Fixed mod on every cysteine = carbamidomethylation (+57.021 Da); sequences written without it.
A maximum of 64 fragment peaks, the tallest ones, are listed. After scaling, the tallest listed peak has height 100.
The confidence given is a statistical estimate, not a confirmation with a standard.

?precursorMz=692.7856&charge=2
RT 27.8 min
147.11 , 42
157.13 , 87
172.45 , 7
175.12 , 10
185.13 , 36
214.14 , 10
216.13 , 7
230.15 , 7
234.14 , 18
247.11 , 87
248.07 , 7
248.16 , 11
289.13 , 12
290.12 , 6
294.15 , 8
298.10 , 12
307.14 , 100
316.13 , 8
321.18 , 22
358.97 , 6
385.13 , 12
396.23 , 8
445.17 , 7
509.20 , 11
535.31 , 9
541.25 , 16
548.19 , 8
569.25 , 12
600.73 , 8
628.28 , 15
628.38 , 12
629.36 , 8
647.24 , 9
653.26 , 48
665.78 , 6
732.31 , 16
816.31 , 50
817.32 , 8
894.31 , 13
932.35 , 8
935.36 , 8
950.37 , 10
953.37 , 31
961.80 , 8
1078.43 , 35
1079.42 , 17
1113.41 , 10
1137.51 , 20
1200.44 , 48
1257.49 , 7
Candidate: AISCHYGSSDCK
Estimated probability: 0.99
Formula: C55H85N17O21S2; Precursor mass error: +1.4 ppm; Bond coverage: 8 of 11; Protein match: Phytanoyl-CoA dioxygenase, peroxisomal (Phyh, P57093)
Ions assigned: 147.11 y1 | 157.13 a2 | 185.13 b2 | 248.07 SC internal | 289.13 y2-H2O | 290.12 y2-NH3 | 298.10 CH internal | 307.14 y2 | 385.13 SCH internal | 509.20 y4 | 541.25 a5 | 548.19 SCHY internal | 569.25 b5 | 600.73 y10 2+ | 653.26 y6 | 732.31 b6 | 816.31 y7 | 935.36 y8-H2O | 953.37 y8 | 1078.43 b10 | 1113.41 y9 | 1200.44 y10

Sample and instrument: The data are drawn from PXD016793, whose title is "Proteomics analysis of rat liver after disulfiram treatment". Species sampled: Rattus norvegicus. Sample details: strain: Sprague-Dawley; material: liver; treatment: none (standard diet alone); dose: 0 mg/kg body weight; medium: standard diet; time: 12 weeks. The protease used was trypsin. Mass spectrometer: Q Exactive. Fragmentation method: HCD.